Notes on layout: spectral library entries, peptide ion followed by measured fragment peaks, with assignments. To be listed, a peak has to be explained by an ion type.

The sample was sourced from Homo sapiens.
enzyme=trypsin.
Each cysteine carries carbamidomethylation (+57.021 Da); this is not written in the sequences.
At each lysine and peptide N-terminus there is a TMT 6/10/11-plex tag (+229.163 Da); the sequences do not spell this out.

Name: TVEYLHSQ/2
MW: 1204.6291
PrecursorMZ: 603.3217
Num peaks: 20
110.072 100 immonium H
136.076 11 immonium Y
147.076 4 y1
217.081 4 y2-NH3
223.156 1 int LH-CO
225.098 9 int HS
230.170 10 cleaved tag
234.108 5 y2
251.150 2 int LH
331.218 6 b1
353.157 7 y3-H2O
371.167 5 y3
402.291 3 a2
430.286 8 b2
531.334 4 a3
559.329 44 b3
694.398 14 a4
722.392 54 b4
807.479 7 a5
835.476 28 b5
Assignment confidence: confident, 99%

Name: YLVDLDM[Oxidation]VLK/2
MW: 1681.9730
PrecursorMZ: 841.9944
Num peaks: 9
230.170 100 cleaved tag
376.277 17 y1
393.234 61 b1
478.324 18 a2
506.318 32 b2
671.470 20 y4-CH4SO
720.414 83 b4
899.573 20 y6-CH4SO
948.529 30 b6
Assignment confidence: confident, 99%

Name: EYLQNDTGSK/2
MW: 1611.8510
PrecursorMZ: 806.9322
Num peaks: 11
230.170 100 cleaved tag
331.216 28 a1
359.214 69 b1
463.315 17 y2
520.326 27 y3
522.275 76 b2
621.378 70 y4
635.349 22 b3
763.410 17 b4
850.444 19 y6
992.495 29 b6
Assignment confidence: confident, 99%

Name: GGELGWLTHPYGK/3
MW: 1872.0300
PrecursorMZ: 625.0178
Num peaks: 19
110.072 100 immonium H
159.091 34 immonium W
211.118 3 int TH-CO
215.140 3 int LT
230.170 31 cleaved tag
235.118 3 int HP
239.115 4 int TH
376.276 13 y1
433.297 43 y2
473.258 15 b3
586.339 10 b4
596.361 32 y3
643.361 50 b5
693.413 91 y4
801.448 24 a6
829.443 43 b6
942.528 19 b7
1025.557 15 b8-H2O
1043.575 6 b8
Assignment confidence: confident, 99%

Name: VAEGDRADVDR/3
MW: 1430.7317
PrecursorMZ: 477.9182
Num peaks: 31
102.055 7 immonium E
112.087 20 immonium R-NH3
157.108 4 y1-H2O
158.092 18 y1-NH3
173.056 2 int GD
173.092 4 int AE-CO
175.119 100 y1
201.087 4 int AE
230.170 41 cleaved tag
273.120 9 y2-NH3
290.146 4 y2
301.244 12 a1
329.239 19 b1
343.172 4 int DRA
366.194 7 y6 2+
372.281 2 a2
389.215 33 y3
400.276 21 b2
452.219 7 y8 2+
487.215 2 y4-NH3
501.324 4 a3
504.242 14 y4
522.270 15 b8 2+
529.319 18 b3
557.267 5 y5-H2O
575.280 18 y5
586.339 6 b4
701.369 15 b5
714.354 2 y6-NH3
886.403 10 y8-NH3
1086.483 5 y10-NH3
Assignment confidence: confident, 99%